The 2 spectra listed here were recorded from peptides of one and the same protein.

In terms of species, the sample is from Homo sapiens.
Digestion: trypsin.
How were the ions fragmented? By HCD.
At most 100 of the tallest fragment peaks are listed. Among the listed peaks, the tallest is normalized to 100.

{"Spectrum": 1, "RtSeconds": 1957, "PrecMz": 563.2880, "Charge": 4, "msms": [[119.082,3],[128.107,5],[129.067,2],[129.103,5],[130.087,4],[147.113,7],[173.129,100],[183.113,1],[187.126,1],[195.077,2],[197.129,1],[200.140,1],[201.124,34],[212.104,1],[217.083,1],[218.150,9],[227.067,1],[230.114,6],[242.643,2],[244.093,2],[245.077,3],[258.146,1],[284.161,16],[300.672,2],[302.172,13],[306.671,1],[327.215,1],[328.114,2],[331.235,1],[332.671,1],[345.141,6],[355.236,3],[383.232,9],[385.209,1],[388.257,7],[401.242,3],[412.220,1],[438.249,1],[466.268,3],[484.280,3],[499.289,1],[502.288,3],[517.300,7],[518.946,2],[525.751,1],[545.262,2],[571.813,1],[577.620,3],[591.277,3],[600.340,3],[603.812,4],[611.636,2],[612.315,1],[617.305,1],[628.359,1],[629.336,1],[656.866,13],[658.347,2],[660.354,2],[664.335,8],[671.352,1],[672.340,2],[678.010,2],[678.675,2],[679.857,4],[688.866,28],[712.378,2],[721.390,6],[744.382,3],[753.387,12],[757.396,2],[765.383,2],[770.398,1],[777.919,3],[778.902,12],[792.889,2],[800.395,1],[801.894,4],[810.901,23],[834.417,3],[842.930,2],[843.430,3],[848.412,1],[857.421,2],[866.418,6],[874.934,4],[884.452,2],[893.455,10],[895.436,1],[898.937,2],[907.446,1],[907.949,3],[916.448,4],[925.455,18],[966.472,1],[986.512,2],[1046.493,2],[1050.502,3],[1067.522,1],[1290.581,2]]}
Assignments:
| m/z | ion |
|---|---|
| 147.113 | y1 |
| 218.150 | y2 |
| 331.235 | y3 |
| 388.257 | y4 |
| 517.300 | y5 |
| 664.335 | y6 |
| 332.671 | y6^2 |
| 765.383 | y7 |
| 603.812 | y11^2 |
| 660.354 | y12^2 |
| 688.866 | y13^2 |
| 753.387 | y14^2 |
| 810.901 | y15^2 |
| 874.934 | y16^2 |
| 925.455 | y17^2 |
| 617.305 | y17^3 |
| 201.124 | b2 |
| 302.172 | b3 |
| 401.242 | b4 |
| 502.288 | b5 |
| 129.103 | y1-H2O |
| 130.087 | y1-NH3 |
| 200.140 | y2-H2O |
| 499.289 | y5-H2O |
| 600.340 | y6-CH4SO |
| 300.672 | y6-CH4SO^2 |
| 848.412 | y8-H2O |
| 986.512 | y10-CH4SO |
| 571.813 | y11-CH4SO^2 |
| 628.359 | y12-CH4SO^2 |
| 656.866 | y13-CH4SO^2 |
| 679.857 | y13-H2O^2 |
| 721.390 | y14-CH4SO^2 |
| 744.382 | y14-H2O^2 |
| 778.902 | y15-CH4SO^2 |
| 801.894 | y15-H2O^2 |
| 842.930 | y16-CH4SO^2 |
| 893.455 | y17-CH4SO^2 |
| 916.448 | y17-H2O^2 |
| 966.472 | y18-NH3^2 |
| 183.113 | b2-H2O |
| 284.161 | b3-H2O |
| 383.232 | b4-H2O |
| 484.280 | b5-H2O |
| 173.129 | a2 |
| 212.104 | internal-TQ-H2O |
| 217.083 | internal-DE-CO |
| 227.067 | internal-DE-H2O |
| 230.114 | internal-TQ |
| 244.093 | internal-QD |
| 245.077 | internal-DE |
| 327.215 | internal-GIR |
| 345.141 | internal-TQD |
| 843.430 | y16-CH4SO^2 13C |
Ranked matches:
#1 SITVTQDEGIRPSTTM(+15.99)EGLAK (almost certain)

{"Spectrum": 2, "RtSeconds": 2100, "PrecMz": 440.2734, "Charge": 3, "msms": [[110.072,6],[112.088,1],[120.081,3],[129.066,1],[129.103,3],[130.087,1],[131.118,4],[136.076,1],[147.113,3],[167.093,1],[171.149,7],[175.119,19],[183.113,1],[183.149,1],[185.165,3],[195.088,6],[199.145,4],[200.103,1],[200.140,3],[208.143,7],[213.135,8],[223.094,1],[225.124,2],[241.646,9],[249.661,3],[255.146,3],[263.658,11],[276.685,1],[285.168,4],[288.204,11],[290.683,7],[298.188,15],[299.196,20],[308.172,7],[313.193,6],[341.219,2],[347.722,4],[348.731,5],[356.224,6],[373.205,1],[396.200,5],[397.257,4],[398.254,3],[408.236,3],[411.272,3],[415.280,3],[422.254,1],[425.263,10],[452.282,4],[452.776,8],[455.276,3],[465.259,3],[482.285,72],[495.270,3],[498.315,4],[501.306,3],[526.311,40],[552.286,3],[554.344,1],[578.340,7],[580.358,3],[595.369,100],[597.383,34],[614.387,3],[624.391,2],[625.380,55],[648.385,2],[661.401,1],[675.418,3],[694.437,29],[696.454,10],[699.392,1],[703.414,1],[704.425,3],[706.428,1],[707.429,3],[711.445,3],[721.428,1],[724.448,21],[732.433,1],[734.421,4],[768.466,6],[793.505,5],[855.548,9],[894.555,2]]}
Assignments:
| m/z | ion |
|---|---|
| 175.119 | y1 |
| 288.204 | y2 |
| 425.263 | y3 |
| 213.135 | y3^2 |
| 482.285 | y4 |
| 241.646 | y4^2 |
| 595.369 | y5 |
| 298.188 | y5^2 |
| 694.437 | y6 |
| 347.722 | y6^2 |
| 793.505 | y7 |
| 397.257 | y7^2 |
| 285.168 | b2 |
| 398.254 | b3 |
| 526.311 | b4 |
| 263.658 | b4^2 |
| 625.380 | b5 |
| 313.193 | b5^2 |
| 724.448 | b6 |
| 894.555 | b8 |
| 408.236 | y3-NH3 |
| 465.259 | y4-NH3 |
| 578.340 | y5-NH3 |
| 452.776 | y8-NH3^2 |
| 255.146 | b4-NH3^2 |
| 707.429 | b6-NH3 |
| 498.315 | a4 |
| 597.383 | a5 |
| 696.454 | a6 |
| 167.093 | internal-GH-CO |
| 171.149 | internal-VV-CO |
| 195.088 | internal-GH |
| 199.145 | internal-VV |
| 308.172 | internal-LGH |
| 341.219 | internal-LQV |
| 110.072 | immonium H |
| 112.088 | immonium R-NH3 |
Ranked matches:
#1 QRLQVVLGHLR (almost certain)

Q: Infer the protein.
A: 3-ketoacyl-CoA thiolase, peroxisomal (ACAA1, P09110).

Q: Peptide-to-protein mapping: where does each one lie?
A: QRLQVVLGHLR (2-12), SITVTQDEGIRPSTTMEGLAK (239-259).

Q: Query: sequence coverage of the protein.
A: 8% of the sequence (32 out of 424 residues).